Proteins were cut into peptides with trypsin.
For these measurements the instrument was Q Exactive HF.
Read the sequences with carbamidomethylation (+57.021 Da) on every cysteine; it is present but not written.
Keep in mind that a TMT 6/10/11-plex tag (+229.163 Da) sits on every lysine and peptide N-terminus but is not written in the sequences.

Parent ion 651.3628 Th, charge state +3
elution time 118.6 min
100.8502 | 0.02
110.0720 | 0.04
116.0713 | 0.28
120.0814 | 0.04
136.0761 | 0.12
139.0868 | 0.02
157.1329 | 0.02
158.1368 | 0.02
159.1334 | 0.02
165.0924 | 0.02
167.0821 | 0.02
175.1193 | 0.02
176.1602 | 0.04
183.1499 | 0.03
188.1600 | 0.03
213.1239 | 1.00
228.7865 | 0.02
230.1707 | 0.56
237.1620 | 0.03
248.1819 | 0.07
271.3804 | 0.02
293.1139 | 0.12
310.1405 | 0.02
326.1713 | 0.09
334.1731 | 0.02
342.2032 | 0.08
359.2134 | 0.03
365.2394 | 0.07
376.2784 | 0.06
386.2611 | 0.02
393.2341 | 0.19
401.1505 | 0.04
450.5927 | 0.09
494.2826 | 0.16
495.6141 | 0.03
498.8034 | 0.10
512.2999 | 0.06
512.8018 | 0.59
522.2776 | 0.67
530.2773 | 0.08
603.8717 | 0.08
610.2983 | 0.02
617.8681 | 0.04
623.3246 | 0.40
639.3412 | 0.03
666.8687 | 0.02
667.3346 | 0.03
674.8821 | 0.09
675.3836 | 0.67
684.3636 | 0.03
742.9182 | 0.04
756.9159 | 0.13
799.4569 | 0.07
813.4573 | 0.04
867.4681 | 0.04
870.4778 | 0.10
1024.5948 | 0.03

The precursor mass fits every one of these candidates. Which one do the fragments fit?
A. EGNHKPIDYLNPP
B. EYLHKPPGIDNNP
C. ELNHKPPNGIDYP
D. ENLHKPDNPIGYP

The answer is EGNHKPIDYLNPP, option A.

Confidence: 0.99
Explained peaks:
y2 213.12
b8(2+) 675.38
b5(2+) 512.80
intact tag 230.17
y1 116.07
b9(2+) 756.92
imm. Y 136.08
b11(2+) 870.48
PID internal 326.17
b3 530.28
b7(2+) 617.87
imm. H 110.07
b10(2+) 813.46
b4 667.33
b1 359.21
b5 1024.59
a4 639.34
b8-17(2+) 666.87
b4(2+) 334.17
y3-17 310.14